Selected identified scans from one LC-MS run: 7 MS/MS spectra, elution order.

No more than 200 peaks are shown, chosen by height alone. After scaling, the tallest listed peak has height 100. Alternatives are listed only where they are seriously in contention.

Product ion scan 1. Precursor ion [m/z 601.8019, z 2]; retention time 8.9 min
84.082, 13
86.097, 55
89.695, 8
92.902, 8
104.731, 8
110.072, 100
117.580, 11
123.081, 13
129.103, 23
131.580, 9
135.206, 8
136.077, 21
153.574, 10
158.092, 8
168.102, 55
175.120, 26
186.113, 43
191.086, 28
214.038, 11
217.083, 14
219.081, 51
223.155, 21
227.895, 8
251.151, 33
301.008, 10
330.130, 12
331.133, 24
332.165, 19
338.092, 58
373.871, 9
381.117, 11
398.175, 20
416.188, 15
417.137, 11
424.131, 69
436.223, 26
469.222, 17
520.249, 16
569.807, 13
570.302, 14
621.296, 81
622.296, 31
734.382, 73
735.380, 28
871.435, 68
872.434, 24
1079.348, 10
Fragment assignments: 175.12: y1; 520.25: y5; 621.30: y6; 734.38: y7; 871.44: y8; 436.22: y8++; 219.08: b2; 332.17: b3; 469.22: b4; 158.09: y1-NH3; 416.19: y4-NH3; 191.09: a2; 569.81: prec-CH4SO++; 223.16: internal-IH-CO; 251.15: internal-IH; 86.10: imm L/I; 110.07: imm H; 622.30: y6 M+1; 735.38: y7 M+1; 872.43: y8 M+1
Hits:
1) M(ox)AIHLTSGSNR (0.99)
Chemical formula: C48H83N17O17S | Precursor error: +1.6 ppm | Observed mass: 1201.589 Da

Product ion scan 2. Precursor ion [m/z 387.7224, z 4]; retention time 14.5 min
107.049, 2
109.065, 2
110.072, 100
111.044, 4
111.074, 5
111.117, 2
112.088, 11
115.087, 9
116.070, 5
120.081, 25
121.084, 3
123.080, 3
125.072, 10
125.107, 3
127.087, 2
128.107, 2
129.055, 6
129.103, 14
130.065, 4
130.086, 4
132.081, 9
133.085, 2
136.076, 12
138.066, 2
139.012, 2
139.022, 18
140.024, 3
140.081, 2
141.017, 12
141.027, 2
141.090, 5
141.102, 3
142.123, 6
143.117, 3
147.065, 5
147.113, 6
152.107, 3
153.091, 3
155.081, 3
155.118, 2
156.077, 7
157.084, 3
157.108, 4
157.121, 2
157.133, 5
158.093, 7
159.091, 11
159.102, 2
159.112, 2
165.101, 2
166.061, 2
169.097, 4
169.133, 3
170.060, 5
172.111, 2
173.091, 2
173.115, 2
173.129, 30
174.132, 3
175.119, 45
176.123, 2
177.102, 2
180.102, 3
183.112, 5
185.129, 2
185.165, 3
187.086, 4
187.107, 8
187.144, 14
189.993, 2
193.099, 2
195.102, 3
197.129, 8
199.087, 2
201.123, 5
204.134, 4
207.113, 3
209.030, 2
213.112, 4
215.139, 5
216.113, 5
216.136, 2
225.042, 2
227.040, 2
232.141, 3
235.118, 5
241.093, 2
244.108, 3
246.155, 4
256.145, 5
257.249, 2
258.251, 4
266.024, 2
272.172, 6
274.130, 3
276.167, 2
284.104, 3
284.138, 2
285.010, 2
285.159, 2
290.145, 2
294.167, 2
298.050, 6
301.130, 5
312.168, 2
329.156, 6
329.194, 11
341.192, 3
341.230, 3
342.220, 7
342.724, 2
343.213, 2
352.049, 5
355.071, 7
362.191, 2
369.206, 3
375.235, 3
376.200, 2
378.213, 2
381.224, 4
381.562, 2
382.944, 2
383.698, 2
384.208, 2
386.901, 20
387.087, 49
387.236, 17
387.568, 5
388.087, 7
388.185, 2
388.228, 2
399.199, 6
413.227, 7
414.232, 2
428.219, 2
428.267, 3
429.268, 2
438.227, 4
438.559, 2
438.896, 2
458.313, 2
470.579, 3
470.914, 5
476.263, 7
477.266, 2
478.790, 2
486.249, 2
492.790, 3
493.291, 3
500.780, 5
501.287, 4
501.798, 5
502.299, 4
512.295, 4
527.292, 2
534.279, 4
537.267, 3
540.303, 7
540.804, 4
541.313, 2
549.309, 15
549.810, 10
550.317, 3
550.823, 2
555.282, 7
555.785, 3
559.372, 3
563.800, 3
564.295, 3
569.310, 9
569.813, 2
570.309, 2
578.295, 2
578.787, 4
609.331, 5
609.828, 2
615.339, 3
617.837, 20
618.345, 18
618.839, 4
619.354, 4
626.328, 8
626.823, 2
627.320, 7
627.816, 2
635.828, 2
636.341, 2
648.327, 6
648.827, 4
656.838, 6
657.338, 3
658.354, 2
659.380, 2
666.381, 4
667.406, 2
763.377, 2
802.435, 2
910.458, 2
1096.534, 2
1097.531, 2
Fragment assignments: 156.08: y1; 413.23: y3; 512.30: y4; 569.31: y10++; 617.84: y11++; 215.14: b2; 138.07: y1-H2O; 294.17: y2-H2O; 197.13: b2-H2O; 187.14: a2; 341.19: internal-PSR; 626.33: internal-PSRVEG; 110.07: imm H; 112.09: imm R-NH3; 111.07: imm H M+1; 414.23: y3 M+1; 569.81: y10++ M+1; 618.35: y11++ M+1
Hits:
1) LTVPSRVEGPVTRH (0.99)
Chemical formula: C67H114N22O20 | Precursor error: +1.6 ppm | Observed mass: 1546.860 Da

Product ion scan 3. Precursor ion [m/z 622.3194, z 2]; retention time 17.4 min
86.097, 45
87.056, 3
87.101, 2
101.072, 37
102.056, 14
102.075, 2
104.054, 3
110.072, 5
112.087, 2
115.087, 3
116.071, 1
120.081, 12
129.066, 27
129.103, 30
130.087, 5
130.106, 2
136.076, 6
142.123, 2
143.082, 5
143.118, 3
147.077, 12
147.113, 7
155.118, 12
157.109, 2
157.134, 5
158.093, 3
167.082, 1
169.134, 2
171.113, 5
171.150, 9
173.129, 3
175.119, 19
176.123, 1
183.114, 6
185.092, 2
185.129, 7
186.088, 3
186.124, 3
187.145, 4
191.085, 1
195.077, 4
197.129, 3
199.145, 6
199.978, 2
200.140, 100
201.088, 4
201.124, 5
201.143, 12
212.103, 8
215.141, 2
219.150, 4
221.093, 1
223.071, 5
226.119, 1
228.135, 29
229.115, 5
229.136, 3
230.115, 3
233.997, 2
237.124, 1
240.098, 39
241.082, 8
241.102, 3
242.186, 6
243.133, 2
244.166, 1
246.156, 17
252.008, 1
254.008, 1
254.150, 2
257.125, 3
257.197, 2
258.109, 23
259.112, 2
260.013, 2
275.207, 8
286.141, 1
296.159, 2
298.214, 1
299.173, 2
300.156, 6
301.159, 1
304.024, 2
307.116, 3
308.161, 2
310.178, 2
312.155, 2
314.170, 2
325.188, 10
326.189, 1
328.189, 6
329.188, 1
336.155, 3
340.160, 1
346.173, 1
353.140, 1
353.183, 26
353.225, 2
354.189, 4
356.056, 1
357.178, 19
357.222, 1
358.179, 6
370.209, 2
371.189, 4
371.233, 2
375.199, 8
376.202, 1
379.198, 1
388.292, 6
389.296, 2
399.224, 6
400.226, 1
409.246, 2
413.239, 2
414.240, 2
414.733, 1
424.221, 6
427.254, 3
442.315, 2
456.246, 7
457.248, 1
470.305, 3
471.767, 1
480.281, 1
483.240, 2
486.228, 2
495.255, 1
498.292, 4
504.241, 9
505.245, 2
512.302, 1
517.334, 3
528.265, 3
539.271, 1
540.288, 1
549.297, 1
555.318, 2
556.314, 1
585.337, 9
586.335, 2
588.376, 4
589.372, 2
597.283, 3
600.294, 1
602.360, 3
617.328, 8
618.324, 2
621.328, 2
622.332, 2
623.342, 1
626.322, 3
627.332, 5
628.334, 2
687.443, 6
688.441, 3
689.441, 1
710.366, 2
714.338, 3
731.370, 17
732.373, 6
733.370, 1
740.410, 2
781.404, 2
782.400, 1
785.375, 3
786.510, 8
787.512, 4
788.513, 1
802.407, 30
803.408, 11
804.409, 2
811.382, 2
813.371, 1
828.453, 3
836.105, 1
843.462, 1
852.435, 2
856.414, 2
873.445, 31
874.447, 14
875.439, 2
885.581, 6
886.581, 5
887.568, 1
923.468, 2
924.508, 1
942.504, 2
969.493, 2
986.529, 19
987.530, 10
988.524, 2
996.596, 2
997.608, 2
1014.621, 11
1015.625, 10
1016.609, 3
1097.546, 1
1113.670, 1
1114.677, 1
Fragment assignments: 175.12: y1; 246.16: y2; 375.20: y3; 504.24: y4; 617.33: y5; 731.37: y6; 802.41: y7; 873.45: y8; 986.53: y9; 258.11: b2; 371.19: b3; 157.11: y1-H2O; 158.09: y1-NH3; 486.23: y4-H2O; 600.29: y5-NH3; 714.34: y6-NH3; 785.38: y7-NH3; 856.41: y8-NH3; 969.49: y9-NH3; 240.10: b2-H2O; 241.08: b2-NH3; 353.18: b3-H2O; 424.22: b4-H2O; 495.26: b5-H2O; 102.06: a1; 230.12: a2; 257.13: internal-AAN; 299.17: internal-ANL; 357.18: internal-NLE; 370.21: internal-LAAN; 86.10: imm L/I; 87.06: imm N; 101.07: imm Q; 112.09: imm R-NH3; 87.10: imm L/I M+1; 102.08: imm Q M+1; 176.12: y1 M+1; 241.10: b2-H2O M+1; 259.11: b2 M+1; 354.19: b3-H2O M+1; 358.18: internal-NLE M+1; 376.20: y3 M+1; 505.25: y4 M+1; 732.37: y6 M+1; 733.37: y6 M+2; 803.41: y7 M+1; 804.41: y7 M+2; 874.45: y8 M+1; 987.53: y9 M+1
Hits:
1) EQLAANLEEAR (0.99)
Chemical formula: C51H86N16O20 | Precursor error: +3.1 ppm | Observed mass: 1242.624 Da

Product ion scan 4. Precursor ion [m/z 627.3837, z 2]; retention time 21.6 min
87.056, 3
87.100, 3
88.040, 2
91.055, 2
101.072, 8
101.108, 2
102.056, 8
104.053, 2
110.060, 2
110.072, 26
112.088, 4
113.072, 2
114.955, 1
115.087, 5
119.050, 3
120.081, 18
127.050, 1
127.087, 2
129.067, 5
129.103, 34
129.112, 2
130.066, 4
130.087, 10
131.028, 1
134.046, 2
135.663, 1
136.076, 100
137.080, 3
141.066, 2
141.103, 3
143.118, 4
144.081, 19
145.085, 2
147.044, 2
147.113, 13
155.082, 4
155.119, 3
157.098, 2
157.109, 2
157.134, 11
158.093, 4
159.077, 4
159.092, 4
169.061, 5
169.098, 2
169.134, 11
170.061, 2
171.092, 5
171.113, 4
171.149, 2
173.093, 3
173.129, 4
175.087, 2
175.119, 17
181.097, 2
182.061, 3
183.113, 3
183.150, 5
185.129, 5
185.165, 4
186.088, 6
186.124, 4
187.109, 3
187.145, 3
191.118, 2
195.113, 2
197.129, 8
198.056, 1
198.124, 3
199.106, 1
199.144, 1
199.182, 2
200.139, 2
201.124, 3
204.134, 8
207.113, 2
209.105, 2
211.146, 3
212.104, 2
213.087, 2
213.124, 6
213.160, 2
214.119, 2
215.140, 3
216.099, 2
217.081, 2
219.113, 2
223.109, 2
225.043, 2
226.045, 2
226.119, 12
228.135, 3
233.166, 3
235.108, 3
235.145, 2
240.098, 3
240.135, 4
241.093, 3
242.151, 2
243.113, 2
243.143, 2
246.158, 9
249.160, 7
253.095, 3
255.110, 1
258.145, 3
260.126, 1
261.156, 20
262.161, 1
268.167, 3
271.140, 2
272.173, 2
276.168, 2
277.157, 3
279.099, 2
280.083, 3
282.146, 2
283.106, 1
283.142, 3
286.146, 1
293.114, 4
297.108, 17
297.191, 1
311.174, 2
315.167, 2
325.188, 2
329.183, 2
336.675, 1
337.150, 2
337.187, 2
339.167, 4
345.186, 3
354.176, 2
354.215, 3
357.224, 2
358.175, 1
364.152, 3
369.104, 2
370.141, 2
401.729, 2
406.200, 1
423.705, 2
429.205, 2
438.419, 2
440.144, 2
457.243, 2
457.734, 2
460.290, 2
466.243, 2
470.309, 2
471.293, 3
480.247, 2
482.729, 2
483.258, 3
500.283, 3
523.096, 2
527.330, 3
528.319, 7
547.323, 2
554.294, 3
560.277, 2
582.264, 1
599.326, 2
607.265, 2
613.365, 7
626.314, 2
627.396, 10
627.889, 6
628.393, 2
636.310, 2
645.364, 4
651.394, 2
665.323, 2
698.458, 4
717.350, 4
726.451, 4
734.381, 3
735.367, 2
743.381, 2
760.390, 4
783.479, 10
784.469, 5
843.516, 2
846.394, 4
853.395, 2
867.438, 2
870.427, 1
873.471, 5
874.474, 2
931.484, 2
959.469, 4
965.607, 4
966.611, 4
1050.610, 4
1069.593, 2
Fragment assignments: 147.11: y1; 204.13: y2; 261.16: y3; 471.29: y5; 528.32: y6; 500.28: b4; 613.37: b5; 726.45: b6; 783.48: b7; 129.10: y1-H2O; 130.09: y1-NH3; 186.12: y2-H2O; 187.11: y2-NH3; 354.22: b3-NH3; 483.26: b4-NH3; 129.11: a1; 698.46: a6; 101.11: imm K; 102.06: imm E; 112.09: imm R-NH3; 262.16: y3 M+1
Hits:
1) RLTELIGPLGGK (0.99)
Chemical formula: C56H100N16O16 | Precursor error: +2.0 ppm | Observed mass: 1252.753 Da

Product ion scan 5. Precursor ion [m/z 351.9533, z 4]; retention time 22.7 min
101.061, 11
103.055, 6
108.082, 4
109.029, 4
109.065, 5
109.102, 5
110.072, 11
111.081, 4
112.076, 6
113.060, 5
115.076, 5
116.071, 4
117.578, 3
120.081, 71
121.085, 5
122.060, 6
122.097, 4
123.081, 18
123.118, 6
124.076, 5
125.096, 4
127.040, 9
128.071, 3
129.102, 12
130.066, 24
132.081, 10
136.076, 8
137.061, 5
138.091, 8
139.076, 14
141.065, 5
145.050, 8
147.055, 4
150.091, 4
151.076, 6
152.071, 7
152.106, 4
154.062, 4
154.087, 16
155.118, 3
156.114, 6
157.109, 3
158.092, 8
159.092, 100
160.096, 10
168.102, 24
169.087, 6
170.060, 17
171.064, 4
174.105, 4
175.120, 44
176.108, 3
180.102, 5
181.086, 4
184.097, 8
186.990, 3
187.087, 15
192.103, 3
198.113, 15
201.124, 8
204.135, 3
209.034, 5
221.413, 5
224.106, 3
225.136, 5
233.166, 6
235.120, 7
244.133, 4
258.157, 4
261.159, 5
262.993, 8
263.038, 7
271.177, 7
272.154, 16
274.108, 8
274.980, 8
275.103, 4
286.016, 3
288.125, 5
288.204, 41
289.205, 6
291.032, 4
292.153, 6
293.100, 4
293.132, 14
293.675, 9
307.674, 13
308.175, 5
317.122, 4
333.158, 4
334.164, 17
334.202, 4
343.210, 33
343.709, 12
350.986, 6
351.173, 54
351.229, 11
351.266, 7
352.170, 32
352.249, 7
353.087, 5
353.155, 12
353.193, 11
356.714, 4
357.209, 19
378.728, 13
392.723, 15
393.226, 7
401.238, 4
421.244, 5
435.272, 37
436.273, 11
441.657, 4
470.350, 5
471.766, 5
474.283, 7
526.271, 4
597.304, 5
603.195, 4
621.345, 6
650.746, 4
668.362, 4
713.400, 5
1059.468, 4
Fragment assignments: 175.12: y1; 288.20: y2; 435.27: y3; 621.35: y4; 157.11: b2++; 272.15: b4++; 307.67: b5++; 713.40: b6; 357.21: b6++; 392.72: b7++; 158.09: y1-NH3; 271.18: y2-NH3; 526.27: b4-NH3; 597.30: b5-NH3; 120.08: imm F; 159.09: imm W; 121.09: imm F M+1; 160.10: imm W M+1; 289.21: y2 M+1; 308.18: b5++ M+1; 393.23: b7++ M+1; 436.27: y3 M+1
Hits:
1) RRTEAVAWFLR (0.99)
Chemical formula: C64H101N21O15 | Precursor error: +3.9 ppm | Observed mass: 1403.784 Da

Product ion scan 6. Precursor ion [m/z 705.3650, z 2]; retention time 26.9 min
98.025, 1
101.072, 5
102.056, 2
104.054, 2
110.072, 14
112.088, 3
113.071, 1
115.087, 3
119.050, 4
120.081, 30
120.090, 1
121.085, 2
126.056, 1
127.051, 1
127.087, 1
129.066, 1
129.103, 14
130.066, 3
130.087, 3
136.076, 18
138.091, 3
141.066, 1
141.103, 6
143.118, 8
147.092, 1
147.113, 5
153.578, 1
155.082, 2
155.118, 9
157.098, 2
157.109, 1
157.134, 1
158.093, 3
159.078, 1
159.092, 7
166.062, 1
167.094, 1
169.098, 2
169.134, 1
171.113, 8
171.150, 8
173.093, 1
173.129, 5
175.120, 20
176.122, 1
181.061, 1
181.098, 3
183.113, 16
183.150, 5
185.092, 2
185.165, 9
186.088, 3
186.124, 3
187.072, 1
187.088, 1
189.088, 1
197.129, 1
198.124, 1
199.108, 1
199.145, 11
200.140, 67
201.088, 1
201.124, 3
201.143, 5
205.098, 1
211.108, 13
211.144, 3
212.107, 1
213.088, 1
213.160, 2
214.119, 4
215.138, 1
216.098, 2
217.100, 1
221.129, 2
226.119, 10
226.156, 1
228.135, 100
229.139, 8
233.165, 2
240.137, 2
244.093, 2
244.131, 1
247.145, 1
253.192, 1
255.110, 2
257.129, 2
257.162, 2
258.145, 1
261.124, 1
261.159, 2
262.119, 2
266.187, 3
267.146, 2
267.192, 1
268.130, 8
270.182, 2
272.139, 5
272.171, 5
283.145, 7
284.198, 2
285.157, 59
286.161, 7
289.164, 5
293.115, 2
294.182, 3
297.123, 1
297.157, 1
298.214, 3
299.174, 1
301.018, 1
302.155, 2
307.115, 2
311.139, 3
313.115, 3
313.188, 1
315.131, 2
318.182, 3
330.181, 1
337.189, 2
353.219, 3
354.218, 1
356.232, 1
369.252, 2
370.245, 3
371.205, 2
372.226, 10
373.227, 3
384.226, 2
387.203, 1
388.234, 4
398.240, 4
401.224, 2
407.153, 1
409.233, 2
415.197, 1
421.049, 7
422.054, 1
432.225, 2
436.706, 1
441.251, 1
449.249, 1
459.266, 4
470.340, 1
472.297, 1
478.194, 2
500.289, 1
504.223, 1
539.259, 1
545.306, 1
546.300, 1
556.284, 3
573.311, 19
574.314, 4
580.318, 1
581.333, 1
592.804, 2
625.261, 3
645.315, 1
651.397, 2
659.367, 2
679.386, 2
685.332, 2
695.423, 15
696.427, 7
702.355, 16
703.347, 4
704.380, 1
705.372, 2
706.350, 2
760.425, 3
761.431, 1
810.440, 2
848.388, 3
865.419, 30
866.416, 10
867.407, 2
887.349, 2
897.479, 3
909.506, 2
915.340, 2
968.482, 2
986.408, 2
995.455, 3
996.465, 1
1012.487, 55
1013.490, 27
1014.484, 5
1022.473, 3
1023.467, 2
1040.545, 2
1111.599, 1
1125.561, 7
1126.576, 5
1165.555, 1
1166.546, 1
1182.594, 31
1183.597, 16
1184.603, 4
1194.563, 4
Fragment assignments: 175.12: y1; 289.16: y2; 388.23: y3; 459.27: y4; 573.31: y5; 702.36: y6; 865.42: y7; 1012.49: y8; 1182.59: y10; 228.14: b2; 285.16: b3; 398.24: b4; 545.31: b5; 157.11: y1-H2O; 158.09: y1-NH3; 272.14: y2-NH3; 371.21: y3-NH3; 556.28: y5-NH3; 685.33: y6-NH3; 848.39: y7-NH3; 995.46: y8-NH3; 211.11: b2-NH3; 267.15: b3-H2O; 268.13: b3-NH3; 200.14: a2; 257.16: a3; 370.25: a4; 143.12: internal-LG-CO; 171.11: internal-LG; 186.09: internal-NA; 186.12: internal-VN-CO; 214.12: internal-VN; 216.10: internal-EN-CO; 233.17: internal-IF-CO; 244.09: internal-EN; 261.16: internal-IF; 283.15: internal-FY-CO; 284.20: internal-LGI; 293.12: internal-YE; 311.14: internal-FY; 315.13: internal-ENA; 318.18: internal-GIF; 478.19: internal-YENA; 102.06: imm E; 112.09: imm R-NH3; 120.08: imm F; 136.08: imm Y; 121.09: imm F M+1; 176.12: y1 M+1; 201.14: a2 M+1; 229.14: b2 M+1; 286.16: b3 M+1; 574.31: y5 M+1; 866.42: y7 M+1; 996.47: y8-NH3 M+1; 1013.49: y8 M+1; 1183.60: y10 M+1; 1184.60: y10 M+2
Hits:
1) NLGIFYENAVNR (0.99)
Chemical formula: C63H96N18O19 | Precursor error: +3.9 ppm | Observed mass: 1408.715 Da

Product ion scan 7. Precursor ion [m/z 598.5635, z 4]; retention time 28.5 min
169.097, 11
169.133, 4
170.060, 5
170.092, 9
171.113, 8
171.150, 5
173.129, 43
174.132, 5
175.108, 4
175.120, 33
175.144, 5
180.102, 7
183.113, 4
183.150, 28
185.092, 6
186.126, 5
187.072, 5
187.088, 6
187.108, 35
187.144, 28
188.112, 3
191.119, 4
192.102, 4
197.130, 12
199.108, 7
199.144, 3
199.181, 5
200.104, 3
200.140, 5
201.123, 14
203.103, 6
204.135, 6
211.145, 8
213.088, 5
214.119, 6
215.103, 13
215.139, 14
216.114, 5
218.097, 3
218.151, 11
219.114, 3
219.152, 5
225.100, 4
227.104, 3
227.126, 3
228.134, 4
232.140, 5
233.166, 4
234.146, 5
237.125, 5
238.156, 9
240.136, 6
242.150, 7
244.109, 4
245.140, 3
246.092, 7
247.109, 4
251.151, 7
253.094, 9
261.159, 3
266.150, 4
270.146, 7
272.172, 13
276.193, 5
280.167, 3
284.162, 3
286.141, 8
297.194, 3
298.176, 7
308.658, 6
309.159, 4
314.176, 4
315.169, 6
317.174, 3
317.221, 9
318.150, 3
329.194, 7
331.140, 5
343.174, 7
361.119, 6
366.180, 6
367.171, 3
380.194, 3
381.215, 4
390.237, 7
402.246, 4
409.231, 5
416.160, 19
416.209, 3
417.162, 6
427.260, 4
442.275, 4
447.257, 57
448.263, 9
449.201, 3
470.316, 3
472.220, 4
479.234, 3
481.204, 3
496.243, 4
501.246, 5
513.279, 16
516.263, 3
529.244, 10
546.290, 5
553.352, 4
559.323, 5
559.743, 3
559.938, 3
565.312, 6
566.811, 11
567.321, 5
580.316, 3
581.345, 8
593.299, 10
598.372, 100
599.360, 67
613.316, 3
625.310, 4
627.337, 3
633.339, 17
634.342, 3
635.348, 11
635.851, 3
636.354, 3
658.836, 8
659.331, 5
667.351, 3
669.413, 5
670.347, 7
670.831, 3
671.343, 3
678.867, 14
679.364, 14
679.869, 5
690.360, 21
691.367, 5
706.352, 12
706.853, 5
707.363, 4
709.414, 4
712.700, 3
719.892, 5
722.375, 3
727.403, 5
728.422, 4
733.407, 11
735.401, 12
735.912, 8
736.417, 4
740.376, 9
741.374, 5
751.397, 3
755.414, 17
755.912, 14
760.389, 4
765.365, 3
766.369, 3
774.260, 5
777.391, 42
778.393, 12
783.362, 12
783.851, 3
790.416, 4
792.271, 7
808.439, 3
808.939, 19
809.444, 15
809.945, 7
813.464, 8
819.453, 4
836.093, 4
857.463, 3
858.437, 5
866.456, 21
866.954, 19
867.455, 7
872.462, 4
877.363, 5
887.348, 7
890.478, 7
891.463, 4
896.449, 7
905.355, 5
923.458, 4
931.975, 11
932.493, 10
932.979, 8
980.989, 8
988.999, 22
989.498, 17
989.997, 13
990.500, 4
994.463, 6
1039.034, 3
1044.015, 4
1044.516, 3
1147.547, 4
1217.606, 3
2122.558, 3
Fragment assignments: 175.12: y1; 813.46: y7; 635.35: y10++; 678.87: y11++; 735.40: y12++; 808.94: y13++; 866.46: y14++; 931.98: y15++; 989.00: y16++; 215.14: b2; 670.35: y11-NH3++; 923.46: y15-NH3++; 197.13: b2-H2O; 298.18: b3-H2O; 187.14: a2; 315.17: internal-TVN; 361.12: internal-NMD; 501.25: internal-LSHY; 635.85: y10++ M+1; 636.35: y10++ M+2; 679.36: y11++ M+1; 679.87: y11++ M+2; 809.44: y13++ M+1; 809.95: y13++ M+2; 866.95: y14++ M+1; 867.46: y14++ M+2; 989.50: y16++ M+1; 990.00: y16++ M+2; 990.50: y16++ M+3
Hits:
1) ITTVNMDFLSHYRPQTNVVR (0.99)
Chemical formula: C105H167N31O31S | Precursor error: +3.5 ppm | Observed mass: 2390.225 Da

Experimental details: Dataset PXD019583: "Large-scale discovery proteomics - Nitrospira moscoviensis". Derived from Nitrospira moscoviensis. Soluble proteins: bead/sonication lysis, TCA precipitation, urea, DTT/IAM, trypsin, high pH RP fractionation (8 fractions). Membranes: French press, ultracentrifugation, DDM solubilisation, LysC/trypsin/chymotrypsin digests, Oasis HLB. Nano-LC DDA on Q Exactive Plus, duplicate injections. Experimental condition: strain: M-1; genome: NZ_CP011801.1; material: cells; medium: NOB mineral salts medium with nitrite; setting: membrane bioreactor, steady state; extract: membrane protein fraction (DDM solubilised). Protein cleavage by trypsin.